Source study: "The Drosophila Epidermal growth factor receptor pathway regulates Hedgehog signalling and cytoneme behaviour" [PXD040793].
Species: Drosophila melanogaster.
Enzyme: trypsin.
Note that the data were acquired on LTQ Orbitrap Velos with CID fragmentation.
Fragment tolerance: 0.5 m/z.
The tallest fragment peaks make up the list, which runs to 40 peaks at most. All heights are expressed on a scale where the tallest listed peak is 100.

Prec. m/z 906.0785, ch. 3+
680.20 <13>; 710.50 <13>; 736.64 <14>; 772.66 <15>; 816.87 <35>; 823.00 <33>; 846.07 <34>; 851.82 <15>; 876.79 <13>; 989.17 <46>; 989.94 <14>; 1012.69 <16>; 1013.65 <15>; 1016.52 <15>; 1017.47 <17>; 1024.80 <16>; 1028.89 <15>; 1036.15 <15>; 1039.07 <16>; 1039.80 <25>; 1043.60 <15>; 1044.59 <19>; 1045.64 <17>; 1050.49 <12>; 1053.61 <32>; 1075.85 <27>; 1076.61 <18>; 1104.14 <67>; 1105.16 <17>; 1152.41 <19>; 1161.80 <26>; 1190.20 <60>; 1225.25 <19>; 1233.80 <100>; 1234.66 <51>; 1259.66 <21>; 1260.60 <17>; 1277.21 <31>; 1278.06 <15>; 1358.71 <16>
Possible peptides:
- YSSGDTED(+57.02)NFGQVTDFWVHVLDK | toss-up
- YSSGDTE(+57.02)DNFGQVTDFWVHVLDK | long shot
Ion assignments for the first candidate: {"680.20": "y11++ or b12++", "710.50": "y6", "736.64": "y18+++", "772.66": "y13++", "823.00": "y21+++", "846.07": "y14++", "989.17": "y16++", "1043.60": "y8", "1044.59": "b18-H2O++ or y17-H2O++", "1053.61": "y17++ or b18++", "1104.14": "y18++", "1161.80": "y19++", "1190.20": "y20++", "1233.80": "y21++", "1259.66": "y10", "1260.60": "y10 iso1", "1277.21": "y22++", "1358.71": "y11"}